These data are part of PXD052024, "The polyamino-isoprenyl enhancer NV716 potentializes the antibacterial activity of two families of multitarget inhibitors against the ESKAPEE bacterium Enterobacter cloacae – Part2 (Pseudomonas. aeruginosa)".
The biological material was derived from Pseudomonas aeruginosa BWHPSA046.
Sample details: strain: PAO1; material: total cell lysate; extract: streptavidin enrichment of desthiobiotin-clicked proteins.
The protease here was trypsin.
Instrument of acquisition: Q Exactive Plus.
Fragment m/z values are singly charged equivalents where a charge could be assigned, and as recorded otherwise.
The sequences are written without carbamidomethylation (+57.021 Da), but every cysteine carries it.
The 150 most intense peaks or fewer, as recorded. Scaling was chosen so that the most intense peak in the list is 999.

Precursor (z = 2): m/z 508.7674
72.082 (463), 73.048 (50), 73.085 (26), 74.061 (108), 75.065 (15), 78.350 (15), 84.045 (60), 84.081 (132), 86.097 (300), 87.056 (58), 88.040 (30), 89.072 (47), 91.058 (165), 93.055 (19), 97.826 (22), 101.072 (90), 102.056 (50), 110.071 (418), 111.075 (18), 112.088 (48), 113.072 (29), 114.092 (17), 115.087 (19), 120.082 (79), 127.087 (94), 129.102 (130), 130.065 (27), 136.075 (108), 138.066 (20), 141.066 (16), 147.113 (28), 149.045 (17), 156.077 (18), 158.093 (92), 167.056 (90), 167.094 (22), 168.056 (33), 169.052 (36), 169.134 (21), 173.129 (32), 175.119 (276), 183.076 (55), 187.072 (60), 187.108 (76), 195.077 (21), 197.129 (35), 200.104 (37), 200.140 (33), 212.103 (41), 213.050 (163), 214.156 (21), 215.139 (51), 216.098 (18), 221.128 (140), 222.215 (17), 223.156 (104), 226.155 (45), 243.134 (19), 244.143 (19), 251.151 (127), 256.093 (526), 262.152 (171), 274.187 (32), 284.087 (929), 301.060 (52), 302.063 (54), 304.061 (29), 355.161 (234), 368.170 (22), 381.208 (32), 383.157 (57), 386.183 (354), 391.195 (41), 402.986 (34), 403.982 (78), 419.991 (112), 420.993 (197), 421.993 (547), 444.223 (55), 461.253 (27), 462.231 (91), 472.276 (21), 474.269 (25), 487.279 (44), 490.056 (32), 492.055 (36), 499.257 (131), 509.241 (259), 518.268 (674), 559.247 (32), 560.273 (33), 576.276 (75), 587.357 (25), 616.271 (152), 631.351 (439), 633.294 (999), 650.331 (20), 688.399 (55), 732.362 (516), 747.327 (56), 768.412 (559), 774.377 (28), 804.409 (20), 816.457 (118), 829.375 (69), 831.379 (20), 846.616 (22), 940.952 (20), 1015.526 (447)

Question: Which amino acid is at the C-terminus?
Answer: It is arginine (R).

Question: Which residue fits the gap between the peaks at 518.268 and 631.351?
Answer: The gap equals 113.083 and corresponds to leucine or isoleucine (L/I), which has a residue mass of 113.084.

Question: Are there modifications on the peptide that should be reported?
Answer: The answer is no.

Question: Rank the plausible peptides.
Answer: TFHIGGAASR
How sure: 99%
Not ruled out: nothing close

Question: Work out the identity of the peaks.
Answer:
- 518.268: y6
- 768.412: y8
- 631.351: y7
- 110.071: immonium H
- 386.183: b3
- 86.097: immonium L/I
- 175.119: y1
- 262.152: y2
- 221.128: a2
- 74.061: a1
- 158.093: y1-NH3
- 120.082: immonium F
- 444.223: y5-NH3
- 112.088: immonium R-NH3
- 200.104: int(GAA)
- 368.170: b3-H2O
- 244.143: y2-H2O
- 111.075: immonium H isotope
- 75.065: a1 isotope

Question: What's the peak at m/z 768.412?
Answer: m/z 768.412 is labelled y8, which refers to the last 8 residues (HIGGAASR), charge 1+.

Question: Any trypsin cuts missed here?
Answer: No.

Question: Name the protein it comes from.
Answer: DNA-directed RNA polymerase subunit beta' (rpoC, Q9HWC9), residues 934 to 943.